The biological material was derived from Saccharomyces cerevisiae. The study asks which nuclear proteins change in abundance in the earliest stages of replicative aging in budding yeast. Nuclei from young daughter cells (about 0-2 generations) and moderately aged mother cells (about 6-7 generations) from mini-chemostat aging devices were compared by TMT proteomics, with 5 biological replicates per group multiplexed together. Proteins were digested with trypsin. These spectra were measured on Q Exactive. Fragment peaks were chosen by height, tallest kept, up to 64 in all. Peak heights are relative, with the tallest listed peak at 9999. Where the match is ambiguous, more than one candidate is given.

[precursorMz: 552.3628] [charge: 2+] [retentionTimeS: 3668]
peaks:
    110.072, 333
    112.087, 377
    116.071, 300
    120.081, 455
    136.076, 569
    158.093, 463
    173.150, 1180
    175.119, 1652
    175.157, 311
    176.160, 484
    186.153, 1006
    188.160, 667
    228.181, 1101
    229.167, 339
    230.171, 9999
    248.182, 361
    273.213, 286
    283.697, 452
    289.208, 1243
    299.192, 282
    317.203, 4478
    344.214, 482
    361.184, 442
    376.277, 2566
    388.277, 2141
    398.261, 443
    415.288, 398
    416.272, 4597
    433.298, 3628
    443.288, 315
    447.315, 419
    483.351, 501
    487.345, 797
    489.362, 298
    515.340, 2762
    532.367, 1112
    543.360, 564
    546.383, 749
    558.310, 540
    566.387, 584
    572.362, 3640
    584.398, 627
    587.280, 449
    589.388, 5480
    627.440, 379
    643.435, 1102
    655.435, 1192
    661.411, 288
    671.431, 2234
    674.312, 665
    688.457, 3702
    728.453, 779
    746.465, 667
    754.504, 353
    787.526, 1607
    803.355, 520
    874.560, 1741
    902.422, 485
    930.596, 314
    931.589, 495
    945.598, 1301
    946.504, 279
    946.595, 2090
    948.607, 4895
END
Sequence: (tmt)-SVVGVGK(tmt)
Assignment confidence: confident, 99%
Molecular formula: C44[13C]8H92N10[15N]2O13; Error: -0.5 ppm; Share of listed intensity explained: 63%; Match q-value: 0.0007; From protein: Large ribosomal subunit protein eL19A (RPL19A, P0CX82); Position in protein: 13-19; Observed mass: 1102.711 Da; Cleavage: one end was not made by the enzyme; Residues the ladder does not order: none
Ions assigned: 230.171 -> whole tag, 589.388 -> y4, 416.272 -> b2, 317.203 -> b1, 688.457 -> y5, 572.362 -> b4, 433.298 -> y2, 515.340 -> b3, 376.277 -> y1, 671.431 -> b5, 388.277 -> a2, 787.526 -> y6, 289.208 -> a1, 532.367 -> y3, 643.435 -> a5, 487.345 -> a3, 728.453 -> b6, 543.360 -> parent-H2O^2, 398.261 -> b2-H2O, 415.288 -> y2-H2O